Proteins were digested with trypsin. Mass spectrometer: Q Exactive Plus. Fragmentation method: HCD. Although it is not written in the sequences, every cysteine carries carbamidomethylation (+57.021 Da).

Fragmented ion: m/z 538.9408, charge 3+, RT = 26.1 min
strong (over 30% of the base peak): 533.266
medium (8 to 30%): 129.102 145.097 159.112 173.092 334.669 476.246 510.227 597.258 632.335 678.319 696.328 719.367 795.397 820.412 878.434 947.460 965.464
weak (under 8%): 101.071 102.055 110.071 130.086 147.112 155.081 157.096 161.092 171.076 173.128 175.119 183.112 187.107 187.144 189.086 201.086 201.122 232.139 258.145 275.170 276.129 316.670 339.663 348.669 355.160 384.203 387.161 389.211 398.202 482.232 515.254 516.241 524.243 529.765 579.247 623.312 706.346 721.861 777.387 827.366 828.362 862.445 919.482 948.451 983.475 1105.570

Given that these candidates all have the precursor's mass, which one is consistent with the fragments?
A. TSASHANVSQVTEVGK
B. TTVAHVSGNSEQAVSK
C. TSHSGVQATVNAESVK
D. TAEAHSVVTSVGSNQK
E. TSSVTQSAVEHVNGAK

Option D: TAEAHSVVTSVGSNQK.

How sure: high, 99%
What each peak is: 101.071 (Imm-Q), 102.055 (Imm-E), 110.071 (Imm-H), 129.102 (y1-H2O+), 130.086 (y1-NH3+), 145.097 (a2+), 147.112 (y1+), 155.081 (b2-H2O+), 157.096 (int. VG), 159.112 (int. SV-CO), 161.092 (int. TS-CO), 171.076 (int. TS-H2O), 173.092 (b2+), 173.128 (int. VT-CO), 183.112 (int. VT-H2O), 187.107 (int. SV), 189.086 (int. TS), 201.086 (int. AE), 201.122 (int. VT), 258.145 (y2-NH3+), 275.170 (y2+), 316.670 (y6++), 339.663 (b7-H2O++), 348.669 (b7++), 355.160 (b4-H2O+), 387.161 (int. GSNQ), 389.211 (y3+), 398.202 (b8++), 476.246 (y4+), 482.232 (a5+), 510.227 (b5+), 515.254 (y5-H2O+), 516.241 (y5-NH3+), 533.266 (y5+), 579.247 (b6-H2O+), 597.258 (b6+), 632.335 (y6+), 678.319 (b7-H2O+), 696.328 (b7+), 719.367 (y7+), 721.861 (y14++), 777.387 (b8-H2O+), 795.397 (b8+), 820.412 (y8+), 878.434 (b9-H2O+), 919.482 (y9+), 965.464 (b10-H2O+), 983.475 (b10+)